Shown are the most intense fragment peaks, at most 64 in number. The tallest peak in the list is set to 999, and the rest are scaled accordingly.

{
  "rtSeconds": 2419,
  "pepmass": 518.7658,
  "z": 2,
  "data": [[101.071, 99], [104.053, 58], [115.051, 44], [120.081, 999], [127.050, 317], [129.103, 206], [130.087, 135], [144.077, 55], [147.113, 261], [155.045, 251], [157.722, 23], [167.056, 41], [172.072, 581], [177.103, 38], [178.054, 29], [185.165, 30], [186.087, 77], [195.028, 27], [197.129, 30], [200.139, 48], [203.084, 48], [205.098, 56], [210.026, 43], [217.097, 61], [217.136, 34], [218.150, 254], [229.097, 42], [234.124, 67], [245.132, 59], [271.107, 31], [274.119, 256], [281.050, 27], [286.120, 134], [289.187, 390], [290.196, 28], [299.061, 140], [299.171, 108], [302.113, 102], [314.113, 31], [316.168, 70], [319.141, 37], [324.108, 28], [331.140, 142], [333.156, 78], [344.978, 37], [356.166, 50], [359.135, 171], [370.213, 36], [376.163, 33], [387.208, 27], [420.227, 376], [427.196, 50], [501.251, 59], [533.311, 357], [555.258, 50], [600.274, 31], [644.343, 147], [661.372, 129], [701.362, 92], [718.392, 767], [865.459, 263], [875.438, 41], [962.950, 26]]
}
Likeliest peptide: GNFGQLMAAK [confident, 99%]
Chemical formula: C45H73N13O13S | Explained intensity: 77% | Backbone bonds with an ion: 8 of 9 | Residues whose order the peaks leave open: G1-N2
Fragment assignments: 120.081: imm. F, 718.392: y7, 172.072: b2, 289.187: y3, 420.227: y4, 533.311: y5, 865.459: y8, 147.113: y1, 218.150: y2, 155.045: b2-17, 129.103: y1-18, 359.135: b4-17, 644.343: y6-17, 130.087: y1-17, 661.372: y6, 299.171: int. GQL, 302.113: b3-17, 101.071: imm. Q, 701.362: y7-17, 333.156: int. FGQ, 186.087: int. GQ, 316.168: int. LMA, 245.132: int. LM, 104.053: imm. M, 205.098: int. FG, 144.077: a2, 200.139: y2-18, 203.084: int. MA, 177.103: int. FG-28, 319.141: b3, 217.136: int. LM-28, 376.163: b4, 600.274: b6-17, 387.208: int. LMAA

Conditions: Digestion protease: trypsin. Precursors were fragmented using HCD; instrument: Q Exactive.